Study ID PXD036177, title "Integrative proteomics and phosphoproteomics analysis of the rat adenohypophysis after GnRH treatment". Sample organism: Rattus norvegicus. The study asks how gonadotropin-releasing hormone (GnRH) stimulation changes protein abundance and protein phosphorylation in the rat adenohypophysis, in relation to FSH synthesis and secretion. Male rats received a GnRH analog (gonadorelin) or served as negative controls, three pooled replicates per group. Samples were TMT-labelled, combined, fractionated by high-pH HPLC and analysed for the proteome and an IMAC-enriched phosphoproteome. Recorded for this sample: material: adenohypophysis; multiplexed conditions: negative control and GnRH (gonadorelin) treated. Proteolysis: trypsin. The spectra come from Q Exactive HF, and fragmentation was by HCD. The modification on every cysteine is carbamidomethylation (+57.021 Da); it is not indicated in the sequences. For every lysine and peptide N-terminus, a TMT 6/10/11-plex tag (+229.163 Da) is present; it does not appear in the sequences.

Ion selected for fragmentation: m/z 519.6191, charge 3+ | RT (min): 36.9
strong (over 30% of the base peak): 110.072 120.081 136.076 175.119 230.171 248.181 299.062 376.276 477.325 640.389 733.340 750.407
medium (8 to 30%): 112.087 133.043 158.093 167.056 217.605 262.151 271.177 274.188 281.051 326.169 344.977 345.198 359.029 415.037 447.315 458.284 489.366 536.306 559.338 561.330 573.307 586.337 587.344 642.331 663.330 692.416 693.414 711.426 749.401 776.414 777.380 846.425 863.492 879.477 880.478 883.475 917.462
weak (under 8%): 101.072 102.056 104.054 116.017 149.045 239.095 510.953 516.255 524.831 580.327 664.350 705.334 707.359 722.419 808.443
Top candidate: DIDCIAYTK
Match confidence: near certain
Modifications: only the fixed ones
Elemental formula: C63[13C]8H115N13[15N]2O21S
Error: +2.1 ppm
Cleavages seen: 8 of 8
Source protein: tRNA N6-adenosine threonylcarbamoyltransferase (Osgep, Q9WVS2)
Residues: 70-78
Taxon: Rattus norvegicus
Observed mass: 1555.835 Da
Matched peaks: 133.043 -> imm(C(cam)), 136.076 -> imm(Y), 230.171 -> tag ion, 345.198 -> b1, 376.276 -> y1, 458.284 -> b2, 477.325 -> y2, 573.307 -> b3, 640.389 -> y3, 693.414 -> y4-H2O, 711.426 -> y4, 733.340 -> b4, 846.425 -> b5, 917.462 -> b6